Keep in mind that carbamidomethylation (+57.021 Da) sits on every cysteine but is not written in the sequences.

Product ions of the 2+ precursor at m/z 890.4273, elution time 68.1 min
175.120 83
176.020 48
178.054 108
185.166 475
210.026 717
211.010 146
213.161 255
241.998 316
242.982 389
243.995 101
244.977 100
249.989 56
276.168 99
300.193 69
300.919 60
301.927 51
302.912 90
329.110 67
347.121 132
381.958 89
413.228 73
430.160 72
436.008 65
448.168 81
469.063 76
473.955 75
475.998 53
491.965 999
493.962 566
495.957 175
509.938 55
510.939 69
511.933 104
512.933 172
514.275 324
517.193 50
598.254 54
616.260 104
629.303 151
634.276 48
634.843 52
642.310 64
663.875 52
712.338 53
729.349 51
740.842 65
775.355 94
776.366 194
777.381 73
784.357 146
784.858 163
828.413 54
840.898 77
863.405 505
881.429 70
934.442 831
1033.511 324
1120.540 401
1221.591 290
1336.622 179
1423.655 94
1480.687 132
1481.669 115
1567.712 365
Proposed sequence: VLSGSDTSVASFDTHTR (secure, 99%)
Calculated monoisotopic mass: 1778.8435 Da; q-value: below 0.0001; Residues the ladder does not order: none
Ion assignments:
175.120 → y1
185.166 → a2
213.161 → b2
276.168 → y2
300.193 → b3
347.121 → int SGSD
413.228 → y3
514.275 → y4
629.303 → y5
642.310 → b7-H2O
729.349 → b8-H2O
740.842 → y14++
775.355 → y15-H2O++
776.366 → y6
784.357 → y15++
784.858 → y15++ isotope
828.413 → b9-H2O
840.898 → y16++
863.405 → y7
881.429 → parent-H2O++
934.442 → y8
1033.511 → y9
1120.540 → y10
1221.591 → y11
1336.622 → y12
1423.655 → y13
1480.687 → y14
1567.712 → y15

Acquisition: The protein sample was treated with trypsin for digestion. The mass spectrometer was Q Exactive.